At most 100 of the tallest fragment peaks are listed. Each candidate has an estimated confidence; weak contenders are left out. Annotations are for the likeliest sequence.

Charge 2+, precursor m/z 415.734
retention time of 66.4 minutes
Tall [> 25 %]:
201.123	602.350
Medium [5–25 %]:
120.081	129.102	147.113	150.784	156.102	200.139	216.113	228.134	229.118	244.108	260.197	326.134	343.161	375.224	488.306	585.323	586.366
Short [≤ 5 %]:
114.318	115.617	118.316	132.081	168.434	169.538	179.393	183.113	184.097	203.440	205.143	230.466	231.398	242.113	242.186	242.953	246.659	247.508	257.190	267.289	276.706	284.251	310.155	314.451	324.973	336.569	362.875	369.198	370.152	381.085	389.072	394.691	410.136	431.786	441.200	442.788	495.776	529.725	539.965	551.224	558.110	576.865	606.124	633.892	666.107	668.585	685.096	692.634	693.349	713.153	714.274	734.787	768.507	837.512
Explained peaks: y1-H2O = 129.102; y1 = 147.113; int(IN-CO) = 200.139; a2 = 201.123; int(IN) = 228.134; b2 = 229.118; y2-H2O = 242.186; y2 = 260.197; b3-NH3 = 326.134; b3 = 343.161; y3 = 375.224; y4 = 488.306; y5-NH3 = 585.323; y5 = 602.350
Proposed peptide: DINLDIK (near certain, 98%)
PTMs: none; Molecular formula: C36H63N9O13; Theoretical neutral mass: 829.4545 Da; Intensity explained: 49%; From protein: valine--tRNA ligase (CHLRE_12g537100v5, A0A2K3D577); Position in protein: 961-967; Taxon: Chlamydomonas reinhardtii

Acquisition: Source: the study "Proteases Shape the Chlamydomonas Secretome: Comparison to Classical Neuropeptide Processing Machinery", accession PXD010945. The sample under study is from Chlamydomonas reinhardtii. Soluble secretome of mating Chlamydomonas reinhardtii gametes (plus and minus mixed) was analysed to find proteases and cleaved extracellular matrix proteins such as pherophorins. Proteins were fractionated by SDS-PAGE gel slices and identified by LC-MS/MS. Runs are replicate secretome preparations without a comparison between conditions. Sample conditions: material: soluble secretome of mating gametes; extract: SDS-PAGE gel slice, tryptic digest. Proteolysis: trypsin. The instrument used was Orbitrap Fusion.